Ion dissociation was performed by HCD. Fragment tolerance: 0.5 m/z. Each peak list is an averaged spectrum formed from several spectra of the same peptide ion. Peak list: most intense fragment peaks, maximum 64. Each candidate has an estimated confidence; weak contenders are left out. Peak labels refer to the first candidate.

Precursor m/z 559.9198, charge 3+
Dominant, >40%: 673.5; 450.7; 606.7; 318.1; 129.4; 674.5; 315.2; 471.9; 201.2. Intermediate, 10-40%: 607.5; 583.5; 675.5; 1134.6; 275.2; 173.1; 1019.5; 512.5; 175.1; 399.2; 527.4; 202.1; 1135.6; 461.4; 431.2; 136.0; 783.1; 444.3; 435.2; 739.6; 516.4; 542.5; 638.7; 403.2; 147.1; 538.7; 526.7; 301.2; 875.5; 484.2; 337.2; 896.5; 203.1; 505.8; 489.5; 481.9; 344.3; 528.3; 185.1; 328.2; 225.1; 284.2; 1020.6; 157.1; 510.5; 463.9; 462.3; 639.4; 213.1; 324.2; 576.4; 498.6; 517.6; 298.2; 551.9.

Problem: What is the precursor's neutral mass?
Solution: 1676.738 Da, obtained as 3 × (m/z − 1.00728).

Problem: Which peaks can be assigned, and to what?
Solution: 147.1 = y(1), 275.2 = y(2), 461.4 = y(4), 576.4 = y(5), 673.5 = y(6), 337.2 = y(6)++, 875.5 = y(8), 481.9 = y(9)++, 1019.5 = y(10), 510.5 = y(10)++, 1134.6 = y(11), 739.6 = y(14)++, 783.1 = y(15)++, 201.2 = b(2), 431.2 = b(4), 551.9 = b(11)++, 444.3 = y(4)-NH3, 298.2 = b(3)-H2O, 173.1 = a(2), 403.2 = a(4), 674.5 = y(6) M+1, 1020.6 = y(10) M+1, 1135.6 = y(11) M+1

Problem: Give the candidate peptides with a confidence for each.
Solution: LSDDIDGSSDPDADKK
Confidence: very high, 99%

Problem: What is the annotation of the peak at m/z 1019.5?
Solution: The m/z 1019.5 peak is y(10), meaning the last 10 residues (GSSDPDADKK), charge 1+.

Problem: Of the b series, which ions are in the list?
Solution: b2, b4 and b11.

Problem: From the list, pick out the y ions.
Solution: y1, y2, y4, y5, y6, y8, y9, y10, y11, y14 and y15.